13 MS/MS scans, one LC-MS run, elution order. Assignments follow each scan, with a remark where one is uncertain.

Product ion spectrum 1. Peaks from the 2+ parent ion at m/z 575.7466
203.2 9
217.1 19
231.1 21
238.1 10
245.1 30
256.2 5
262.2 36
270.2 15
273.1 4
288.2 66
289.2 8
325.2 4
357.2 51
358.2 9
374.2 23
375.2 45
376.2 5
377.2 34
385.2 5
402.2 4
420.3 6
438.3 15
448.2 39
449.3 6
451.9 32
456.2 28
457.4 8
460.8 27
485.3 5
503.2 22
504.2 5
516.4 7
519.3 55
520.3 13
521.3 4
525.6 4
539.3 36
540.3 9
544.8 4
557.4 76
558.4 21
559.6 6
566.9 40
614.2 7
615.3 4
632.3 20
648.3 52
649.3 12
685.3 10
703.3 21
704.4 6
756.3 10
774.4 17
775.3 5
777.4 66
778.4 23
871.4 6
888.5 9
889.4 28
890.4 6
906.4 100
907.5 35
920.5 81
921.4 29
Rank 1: no reliable match

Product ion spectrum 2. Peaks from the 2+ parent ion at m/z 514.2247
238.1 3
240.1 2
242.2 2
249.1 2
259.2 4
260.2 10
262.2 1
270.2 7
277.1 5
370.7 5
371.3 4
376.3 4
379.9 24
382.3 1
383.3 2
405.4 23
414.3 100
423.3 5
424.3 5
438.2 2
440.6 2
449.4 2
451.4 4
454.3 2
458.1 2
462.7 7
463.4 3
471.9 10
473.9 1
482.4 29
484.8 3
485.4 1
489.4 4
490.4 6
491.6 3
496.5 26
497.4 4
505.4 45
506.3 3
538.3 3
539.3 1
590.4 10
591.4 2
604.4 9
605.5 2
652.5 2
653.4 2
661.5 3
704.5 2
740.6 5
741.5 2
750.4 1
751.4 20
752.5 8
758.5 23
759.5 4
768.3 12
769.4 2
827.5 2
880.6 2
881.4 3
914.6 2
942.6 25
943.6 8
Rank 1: M(ox)EFN(deam)NDIK (55%); M(ox)EFNN(deam)DIK (40%)
The peaks do not settle the modification site.
Interpreted peaks (first sequence): b2-H2O 259.2; y2 260.2; b2 277.1; y6^2 376.3; b3 424.3; y4 489.4; parent-H2O^2 505.4; y5 604.4; y5 M+1 605.5; y6 751.4; y6 M+1 752.5; b6 768.3; b6 M+1 769.4; b7 881.4

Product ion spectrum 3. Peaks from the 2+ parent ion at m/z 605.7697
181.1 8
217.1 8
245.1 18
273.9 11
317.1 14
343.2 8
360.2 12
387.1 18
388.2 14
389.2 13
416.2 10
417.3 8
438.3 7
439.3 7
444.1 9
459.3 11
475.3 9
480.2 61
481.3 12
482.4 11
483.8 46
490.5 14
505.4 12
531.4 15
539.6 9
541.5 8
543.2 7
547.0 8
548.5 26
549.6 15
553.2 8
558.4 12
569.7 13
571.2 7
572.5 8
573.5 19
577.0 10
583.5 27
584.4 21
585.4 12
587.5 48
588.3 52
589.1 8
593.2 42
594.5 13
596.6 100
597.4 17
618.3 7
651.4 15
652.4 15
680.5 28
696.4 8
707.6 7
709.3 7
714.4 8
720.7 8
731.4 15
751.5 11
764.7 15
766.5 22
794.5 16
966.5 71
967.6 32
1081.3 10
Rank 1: DEN(deam)GNSIYAAR (99%)
Precursor error: -1.1 ppm
Interpreted peaks: a2 217.1; b2 245.1; y3 317.1; b3-NH3 343.2; b3 360.2; y4 480.2; y4 M+1 481.3; y9^2 483.8; b5 531.4; y10^2 548.5; y5 593.2; parent-H2O^2 596.6; b6 618.3; y6 680.5; b7-NH3 714.4; b7 731.4; y7 794.5; y9 966.5; y9 M+1 967.6

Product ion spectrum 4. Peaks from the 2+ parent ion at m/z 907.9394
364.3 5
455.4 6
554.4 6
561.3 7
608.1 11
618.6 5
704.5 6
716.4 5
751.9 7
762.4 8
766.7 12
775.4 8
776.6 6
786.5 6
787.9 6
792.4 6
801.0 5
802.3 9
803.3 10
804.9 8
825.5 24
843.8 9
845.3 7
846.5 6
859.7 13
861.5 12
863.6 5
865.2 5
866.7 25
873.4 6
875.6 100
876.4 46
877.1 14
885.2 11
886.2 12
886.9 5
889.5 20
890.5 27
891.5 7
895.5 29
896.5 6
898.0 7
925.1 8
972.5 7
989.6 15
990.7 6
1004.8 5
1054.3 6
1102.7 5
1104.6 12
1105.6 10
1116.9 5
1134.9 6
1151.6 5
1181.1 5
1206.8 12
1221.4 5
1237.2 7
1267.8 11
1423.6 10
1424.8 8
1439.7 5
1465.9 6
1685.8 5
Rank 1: KM(ox)DGVYDQSVNIATEK with an M+1 precursor (80%); something unlisted (20%)
Interpreted peaks: y5 561.3; b7 825.5; y15^2 843.8; y8 861.5; y9-NH3 972.5; y9 989.6; y9 M+1 990.7; y10 1104.6; y11 1267.8; y13 1423.6; y13 M+1 1424.8; y15 1685.8

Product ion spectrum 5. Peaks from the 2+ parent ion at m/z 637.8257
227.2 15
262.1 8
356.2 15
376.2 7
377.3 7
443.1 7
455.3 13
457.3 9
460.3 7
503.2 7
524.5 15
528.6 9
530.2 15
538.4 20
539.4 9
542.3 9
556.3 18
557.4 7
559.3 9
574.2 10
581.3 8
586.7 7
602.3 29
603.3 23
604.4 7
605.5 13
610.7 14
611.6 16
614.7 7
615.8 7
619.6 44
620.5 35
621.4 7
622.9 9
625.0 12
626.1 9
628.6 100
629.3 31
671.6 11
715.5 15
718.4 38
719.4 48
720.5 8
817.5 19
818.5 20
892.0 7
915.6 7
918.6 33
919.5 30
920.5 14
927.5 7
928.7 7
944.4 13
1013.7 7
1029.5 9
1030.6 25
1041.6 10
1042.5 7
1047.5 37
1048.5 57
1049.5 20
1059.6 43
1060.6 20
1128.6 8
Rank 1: ILETVDNLN(deam)DK (50%); ILETVDN(deam)LNDK (45%)
The peaks do not settle the modification site.
Interpreted peaks (first sequence): b2 227.2; y2 262.1; b3 356.2; y3 377.3; b4 457.3; y8^2 460.3; b5-H2O 538.4; b5-H2O M+1 539.4; b5 556.3; b5 M+1 557.4; y10^2 581.3; parent-H2O^2 628.6; y6 719.4; y6 M+1 720.5; y7 818.5; y8 919.5; y8 M+1 920.5; b9 1013.7; y9 1048.5; y9 M+1 1049.5; b10 1128.6

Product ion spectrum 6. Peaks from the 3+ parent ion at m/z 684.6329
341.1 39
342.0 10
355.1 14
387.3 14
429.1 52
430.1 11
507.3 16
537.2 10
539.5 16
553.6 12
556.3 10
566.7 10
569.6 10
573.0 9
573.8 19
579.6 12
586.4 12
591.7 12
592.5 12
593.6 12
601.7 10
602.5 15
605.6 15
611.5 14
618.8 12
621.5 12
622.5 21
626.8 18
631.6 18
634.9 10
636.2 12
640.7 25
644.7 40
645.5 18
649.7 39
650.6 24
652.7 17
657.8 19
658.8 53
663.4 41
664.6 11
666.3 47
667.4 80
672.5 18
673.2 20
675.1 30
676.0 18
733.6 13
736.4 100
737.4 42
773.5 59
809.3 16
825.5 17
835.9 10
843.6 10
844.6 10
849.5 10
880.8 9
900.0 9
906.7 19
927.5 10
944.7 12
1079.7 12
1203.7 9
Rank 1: EN(deam)GHTVGFMGDGINDAAAM(ox)K (75%); something unlisted (25%)
Interpreted peaks: y5 507.3; b11^2 573.8; b12^2 602.5; y12^2 605.6; y6 622.5; b13^2 658.8; y7 736.4; y7 M+1 737.4; b15^2 773.5; b16^2 809.3; b8-H2O 825.5; b8 843.6; y8 849.5; y9 906.7; b12 1203.7

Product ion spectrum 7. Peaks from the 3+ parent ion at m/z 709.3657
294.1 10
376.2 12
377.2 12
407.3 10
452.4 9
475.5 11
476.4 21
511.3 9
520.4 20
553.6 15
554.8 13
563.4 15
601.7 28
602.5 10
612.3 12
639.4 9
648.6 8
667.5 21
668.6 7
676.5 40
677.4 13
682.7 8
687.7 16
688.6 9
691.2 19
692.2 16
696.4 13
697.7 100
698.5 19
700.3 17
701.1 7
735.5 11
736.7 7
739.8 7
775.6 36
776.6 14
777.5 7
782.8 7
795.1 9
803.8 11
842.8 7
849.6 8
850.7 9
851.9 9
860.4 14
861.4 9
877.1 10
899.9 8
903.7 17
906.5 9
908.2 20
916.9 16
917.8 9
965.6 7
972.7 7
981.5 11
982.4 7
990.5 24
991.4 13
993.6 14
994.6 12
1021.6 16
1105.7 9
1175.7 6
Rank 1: KFVSTLVQDSN(deam)GNSQLIM(ox)K (99%)
Precursor error: +1.3 ppm
Interpreted peaks: y2 294.1; y3 407.3; b8^2 452.4; y9^2 511.3; y4 520.4; b10^2 553.6; y10^2 554.8; b5 563.4; y11^2 612.3; b12^2 639.4; y5 648.6; b6 or y12^2 676.5; b13^2 696.4; y6 735.5; b7 775.6; b7 M+1 776.6; y14^2 782.8; b15-H2O^2 795.1; y7 849.6; b8 903.7; y8 906.5; b17-H2O^2 908.2; y9 1021.6; b10 1105.7

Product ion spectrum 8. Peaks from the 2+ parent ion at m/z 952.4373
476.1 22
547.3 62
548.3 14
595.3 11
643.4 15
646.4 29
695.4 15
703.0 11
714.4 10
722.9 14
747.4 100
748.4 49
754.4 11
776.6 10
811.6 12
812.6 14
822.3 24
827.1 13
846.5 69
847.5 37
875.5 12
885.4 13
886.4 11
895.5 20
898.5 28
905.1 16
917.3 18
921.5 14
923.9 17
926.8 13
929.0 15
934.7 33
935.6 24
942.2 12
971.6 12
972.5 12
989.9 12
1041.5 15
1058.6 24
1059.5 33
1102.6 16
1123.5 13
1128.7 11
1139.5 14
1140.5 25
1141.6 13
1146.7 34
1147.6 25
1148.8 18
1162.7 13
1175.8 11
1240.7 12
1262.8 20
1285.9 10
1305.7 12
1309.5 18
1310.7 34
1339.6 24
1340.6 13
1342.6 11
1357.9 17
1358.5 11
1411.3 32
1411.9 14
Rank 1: TYN(deam)NTYSNVVTVAGEDR (50%); TYNN(deam)TYSNVVTVAGEDR (45%)
The peaks do not settle the modification site.
Protein's organism: Clostridioides difficile
Interpreted peaks (first sequence): b4-H2O or y4 476.1; y5 547.3; y5 M+1 548.3; b5 595.3; y6 646.4; y7 747.4; y7 M+1 748.4; y8 846.5; y8 M+1 847.5; b9-NH3 1041.5; b9 1058.6; y10 1059.5; b10-H2O 1139.5; b10-NH3 1140.5; b10-NH3 M+1 1141.6; y11 1146.7; y11 M+1 1147.6; b12-H2O 1339.6

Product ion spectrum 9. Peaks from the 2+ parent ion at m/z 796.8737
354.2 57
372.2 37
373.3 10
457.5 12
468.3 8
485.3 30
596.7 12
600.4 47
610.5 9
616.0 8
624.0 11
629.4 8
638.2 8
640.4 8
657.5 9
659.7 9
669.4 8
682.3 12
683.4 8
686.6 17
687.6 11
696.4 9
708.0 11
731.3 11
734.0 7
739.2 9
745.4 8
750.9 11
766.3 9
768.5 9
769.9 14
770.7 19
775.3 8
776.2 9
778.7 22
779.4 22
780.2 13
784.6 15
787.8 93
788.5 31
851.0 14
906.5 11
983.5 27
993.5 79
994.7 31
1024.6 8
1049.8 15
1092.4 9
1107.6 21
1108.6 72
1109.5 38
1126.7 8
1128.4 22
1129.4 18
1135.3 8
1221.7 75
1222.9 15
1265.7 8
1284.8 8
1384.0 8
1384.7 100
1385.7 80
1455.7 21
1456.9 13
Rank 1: HAYLN(deam)SYFQTGYK (99%)
Precursor error: +1.3 ppm
Interpreted peaks: b3-H2O 354.2; b3 372.2; b3 M+1 373.3; y4 468.3; b4 485.3; b5 600.4; b6-H2O 669.4; parent-H2O^2 787.8; y7 906.5; y8 993.5; y8 M+1 994.7; b9-H2O 1107.6; y9 1108.6; y9 M+1 1109.5; y10 1221.7; y10 M+1 1222.9; b11-H2O 1265.7; y11 1384.7; y11 M+1 1385.7; y12 1455.7; y12 M+1 1456.9

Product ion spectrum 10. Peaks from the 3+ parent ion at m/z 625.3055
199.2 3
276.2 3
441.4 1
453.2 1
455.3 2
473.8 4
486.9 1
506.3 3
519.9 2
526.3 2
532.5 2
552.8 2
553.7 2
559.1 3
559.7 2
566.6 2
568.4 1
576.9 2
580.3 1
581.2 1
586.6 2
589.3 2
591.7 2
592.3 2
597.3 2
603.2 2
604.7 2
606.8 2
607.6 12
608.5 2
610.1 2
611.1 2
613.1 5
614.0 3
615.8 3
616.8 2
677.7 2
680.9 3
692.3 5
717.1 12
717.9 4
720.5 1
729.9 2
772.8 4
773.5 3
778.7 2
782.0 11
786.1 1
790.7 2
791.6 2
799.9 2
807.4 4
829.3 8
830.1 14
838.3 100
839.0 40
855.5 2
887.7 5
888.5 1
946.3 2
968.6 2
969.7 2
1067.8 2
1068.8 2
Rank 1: VVLEYHLNVN(deam)GEDDTR (80%); VVLEYHLN(deam)VNGEDDTR (10%)
The peaks do not settle the modification site.
Interpreted peaks (first sequence): b2 199.2; y2 276.2; y4 506.3; y6 692.3; y12^2 717.1; y13^2 782.0; b14^2 799.9; y7 807.4; y14-H2O^2 829.3; y14-NH3^2 830.1; y14^2 838.3; b8 968.6; b8 M+1 969.7

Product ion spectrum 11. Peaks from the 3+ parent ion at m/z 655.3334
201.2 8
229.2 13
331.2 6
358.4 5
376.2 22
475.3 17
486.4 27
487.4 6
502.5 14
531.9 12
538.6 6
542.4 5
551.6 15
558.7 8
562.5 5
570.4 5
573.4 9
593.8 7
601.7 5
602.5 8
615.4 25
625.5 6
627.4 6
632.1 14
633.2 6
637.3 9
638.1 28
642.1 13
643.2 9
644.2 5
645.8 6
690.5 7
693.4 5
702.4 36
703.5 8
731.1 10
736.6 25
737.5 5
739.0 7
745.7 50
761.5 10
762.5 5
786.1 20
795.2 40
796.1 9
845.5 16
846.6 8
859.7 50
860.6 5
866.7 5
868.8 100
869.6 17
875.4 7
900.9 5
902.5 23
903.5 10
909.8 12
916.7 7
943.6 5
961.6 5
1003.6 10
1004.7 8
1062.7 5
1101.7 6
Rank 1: DLFVSQASLTGE(me)SEPIEK (90%)
Precursor error: -0.1 ppm
Interpreted peaks: a2 201.2; b2 229.2; b3 376.2; b4 475.3; y4 486.4; y4 M+1 487.4; y9^2 502.5; b10^2 531.9; b11-H2O^2 551.6; b5 562.5; y11^2 602.5; y5 615.4; b12^2 632.1; y12^2 638.1; b6 690.5; y6 702.4; y6 M+1 703.5; b14-H2O^2 731.1; y14-H2O^2 736.6; y14^2 745.7; b7 761.5; b7 M+1 762.5; y15-H2O^2 786.1; y15^2 795.2; y7 845.5; y7 M+1 846.6; y16-H2O^2 859.7; y16^2 868.8; y8 902.5; y8 M+1 903.5; b17^2 909.8; b9-H2O 943.6; b9 961.6; y9 1003.6; y9 M+1 1004.7; b10 1062.7

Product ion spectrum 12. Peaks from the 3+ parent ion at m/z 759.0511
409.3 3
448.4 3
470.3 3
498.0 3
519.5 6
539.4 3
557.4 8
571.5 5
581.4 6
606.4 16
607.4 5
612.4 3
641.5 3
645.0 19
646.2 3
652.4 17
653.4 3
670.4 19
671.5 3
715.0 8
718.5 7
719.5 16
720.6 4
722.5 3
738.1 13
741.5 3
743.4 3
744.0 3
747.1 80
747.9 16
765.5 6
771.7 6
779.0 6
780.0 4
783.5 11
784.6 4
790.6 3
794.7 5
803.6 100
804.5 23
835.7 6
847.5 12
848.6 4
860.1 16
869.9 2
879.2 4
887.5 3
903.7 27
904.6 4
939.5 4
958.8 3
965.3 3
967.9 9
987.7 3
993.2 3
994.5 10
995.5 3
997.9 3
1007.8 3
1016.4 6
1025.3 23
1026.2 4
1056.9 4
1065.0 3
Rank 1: IIDGASILGM(ox)FM(diox)MGALSATTVK (40%); IIDGASILGM(ox)FMM(diox)GALSATTVK (40%); IIDGASILGMFM(diox)M(ox)GALSATTVK (10%)
The peaks do not settle the modification site.
Interpreted peaks (first sequence): y4 448.4; b5 470.3; y5 519.5; b6 557.4; y6 606.4; y6 M+1 607.4; y12^2 645.0; b7-H2O 652.4; b7-H2O M+1 653.4; b7 670.4; b7 M+1 671.5; y13^2 718.5; y7 719.5; y7 M+1 720.6; y14-H2O^2 738.1; y14^2 747.1; b8-H2O 765.5; b8 783.5; b8 M+1 784.6; y8 790.6; y15^2 803.6; y9 847.5; y9 M+1 848.6; y16^2 860.1; y17^2 903.7; y19^2 967.9; b10 987.7; y20^2 1025.3

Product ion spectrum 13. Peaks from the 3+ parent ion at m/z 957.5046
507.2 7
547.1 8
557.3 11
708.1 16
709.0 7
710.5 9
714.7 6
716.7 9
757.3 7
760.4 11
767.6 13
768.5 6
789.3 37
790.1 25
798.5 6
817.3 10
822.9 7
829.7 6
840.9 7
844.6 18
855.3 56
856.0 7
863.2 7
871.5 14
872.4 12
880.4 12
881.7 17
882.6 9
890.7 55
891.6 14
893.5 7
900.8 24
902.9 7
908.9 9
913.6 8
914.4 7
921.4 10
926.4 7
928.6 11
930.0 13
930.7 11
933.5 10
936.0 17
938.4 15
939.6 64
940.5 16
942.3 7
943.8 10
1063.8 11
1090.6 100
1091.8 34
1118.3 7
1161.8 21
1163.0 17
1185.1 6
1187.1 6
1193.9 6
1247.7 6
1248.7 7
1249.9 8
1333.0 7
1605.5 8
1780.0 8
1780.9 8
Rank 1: GQAAIM(ox)QANLVAFTYLAPIIGGYISDR with an M+1 precursor (80%); GQAAIM(ox)QAN(deam)LVAFTYLAPIIGGYISDR (5%)
The 1 Da shift has two readings: isotope or deamidation.
Interpreted peaks (first sequence): b14-H2O^2 708.1; y6 710.5; b14^2 or b7 716.7; y7 767.6; y7 M+1 768.5; b15-H2O^2 789.3; b15^2 798.5; b16^2 855.3; y8 880.4; b17-H2O^2 881.7; b17^2 890.7; y17^2 928.6; b18-H2O^2 930.0; y10 1090.6; y11 1161.8; y11 M+1 1163.0; b17 1780.0; b17 M+1 1780.9

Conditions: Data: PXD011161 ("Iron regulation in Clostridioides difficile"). Sample source (organism): Clostridioides difficile 050-P50-2011. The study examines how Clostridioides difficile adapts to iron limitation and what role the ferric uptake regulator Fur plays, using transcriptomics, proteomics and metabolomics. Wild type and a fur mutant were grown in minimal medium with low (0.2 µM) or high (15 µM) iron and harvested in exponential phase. Recorded for this sample: material: cells (cytoplasmic proteome); genotype: wild type; treatment: high iron; dose: 15 µM iron; time: exponential growth phase; medium: Clostridium difficile minimal medium (CDMM). Proteolytic enzyme: trypsin. MS/MS on LTQ Orbitrap Elite, fragmentation by CID. Fragment masses are of low resolution, good to about 0.5 m/z.